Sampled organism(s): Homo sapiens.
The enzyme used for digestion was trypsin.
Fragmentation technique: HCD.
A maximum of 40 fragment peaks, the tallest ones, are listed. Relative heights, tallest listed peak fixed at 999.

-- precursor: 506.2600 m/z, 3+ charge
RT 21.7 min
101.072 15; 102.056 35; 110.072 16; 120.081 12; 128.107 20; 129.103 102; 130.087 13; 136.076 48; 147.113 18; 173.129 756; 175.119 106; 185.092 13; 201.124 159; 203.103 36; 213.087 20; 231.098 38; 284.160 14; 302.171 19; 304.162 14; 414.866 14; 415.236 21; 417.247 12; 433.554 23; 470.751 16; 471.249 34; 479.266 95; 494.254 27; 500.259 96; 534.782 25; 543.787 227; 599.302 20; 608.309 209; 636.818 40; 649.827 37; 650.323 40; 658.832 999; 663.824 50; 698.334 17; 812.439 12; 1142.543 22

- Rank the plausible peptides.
  SLTEEQQQRIER - very strong

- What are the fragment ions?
  101.072 = imm. Q; 102.056 = imm. E; 173.129 = a2; 175.119 = y1; 201.124 = b2; 203.103 = TE-28 internal; 213.087 = TE-18 internal; 231.098 = TE internal; 284.160 = b3-18; 302.171 = b3; 304.162 = y2; 415.236 = y6^2; 417.247 = y3; 470.751 = y7-17^2; 479.266 = y7^2; 500.259 = precursor-18^3; 534.782 = y8-18^2; 543.787 = y8^2; 599.302 = y9-18^2; 608.309 = y9^2; 649.827 = y10-18^2; 650.323 = y10-17^2; 658.832 = y10^2; 812.439 = y6-17

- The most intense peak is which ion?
  Identity of m/z 658.832: y10^2 - the last 10 residues (TEEQQQRIER), charge 2+.

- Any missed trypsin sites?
  The number of missed sites is 1: after R9.

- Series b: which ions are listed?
  b2 and b3.

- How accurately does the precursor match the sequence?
  Error in ppm: -3.9 (calculated m/z 506.2620).